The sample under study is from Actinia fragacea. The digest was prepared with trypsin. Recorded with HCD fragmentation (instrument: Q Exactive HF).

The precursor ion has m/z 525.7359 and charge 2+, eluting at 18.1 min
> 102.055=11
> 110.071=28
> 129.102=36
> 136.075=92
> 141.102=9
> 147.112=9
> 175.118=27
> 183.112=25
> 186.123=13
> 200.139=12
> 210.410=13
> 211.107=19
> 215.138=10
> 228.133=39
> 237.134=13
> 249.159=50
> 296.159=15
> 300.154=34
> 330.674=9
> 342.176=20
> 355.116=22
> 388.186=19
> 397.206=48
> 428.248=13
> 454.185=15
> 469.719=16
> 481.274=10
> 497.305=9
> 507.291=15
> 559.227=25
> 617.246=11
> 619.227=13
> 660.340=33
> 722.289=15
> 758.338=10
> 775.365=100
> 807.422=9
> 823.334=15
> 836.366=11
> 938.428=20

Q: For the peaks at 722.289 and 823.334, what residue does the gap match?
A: Peak-to-peak difference 101.045; matches threonine (T), residue mass 101.048.

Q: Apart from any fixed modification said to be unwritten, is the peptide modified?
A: Yes - carbamidomethylation on C6.

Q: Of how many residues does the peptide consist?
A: The peptide is 9 residues long.

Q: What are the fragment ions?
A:
y3	342.176
y5	559.227
y6	722.289
y7	823.334
b2	228.133
b2-NH3	211.107
a2	200.139
int(GC(+57.02)H)	355.116
int(GC(+57.02)HV)	454.185
immonium H	110.071
immonium Y	136.075

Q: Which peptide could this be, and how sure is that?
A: LNTYGC(+57.02)HVS (99%)